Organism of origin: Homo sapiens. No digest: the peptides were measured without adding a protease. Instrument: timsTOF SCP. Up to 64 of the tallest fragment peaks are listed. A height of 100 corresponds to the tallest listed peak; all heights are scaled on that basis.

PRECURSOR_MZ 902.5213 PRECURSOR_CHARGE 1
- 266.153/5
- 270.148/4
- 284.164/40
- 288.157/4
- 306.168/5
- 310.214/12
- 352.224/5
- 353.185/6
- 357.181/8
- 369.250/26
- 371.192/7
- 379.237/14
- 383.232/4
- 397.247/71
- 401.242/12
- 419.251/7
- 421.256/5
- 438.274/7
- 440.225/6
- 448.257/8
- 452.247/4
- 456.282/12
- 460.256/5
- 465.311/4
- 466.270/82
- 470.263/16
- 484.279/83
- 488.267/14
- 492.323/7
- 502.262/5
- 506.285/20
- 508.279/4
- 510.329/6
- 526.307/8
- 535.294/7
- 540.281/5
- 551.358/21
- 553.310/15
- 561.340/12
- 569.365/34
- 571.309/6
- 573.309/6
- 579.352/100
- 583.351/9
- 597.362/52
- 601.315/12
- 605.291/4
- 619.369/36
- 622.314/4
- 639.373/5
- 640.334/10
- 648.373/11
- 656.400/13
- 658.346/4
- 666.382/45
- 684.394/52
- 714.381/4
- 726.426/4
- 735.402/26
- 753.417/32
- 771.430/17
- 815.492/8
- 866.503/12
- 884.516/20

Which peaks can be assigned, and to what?
y3 +SSL 306.17, y4 +L 419.25, y5 +S 506.29, y6 +L 619.37, y8 +PV 815.49, b3 +SPV 284.16, b4 +L 397.25, b5 +S 484.28, b6 +L 597.36, b7 +S 684.39, b8 +S 771.43, y3-H2O 288.16, y4-H2O 401.24, b4-H2O 379.24, b5-H2O 466.27, b6-H2O 579.35, b7-H2O 666.38, b8-H2O 753.42, a4 369.25, a5 456.28, a6 569.37, a7 656.40, precursor-H2O 884.52, int PVL 310.21, int PVLSL 510.33

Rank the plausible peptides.
SPVLSLSSL
Est. probability: 0.99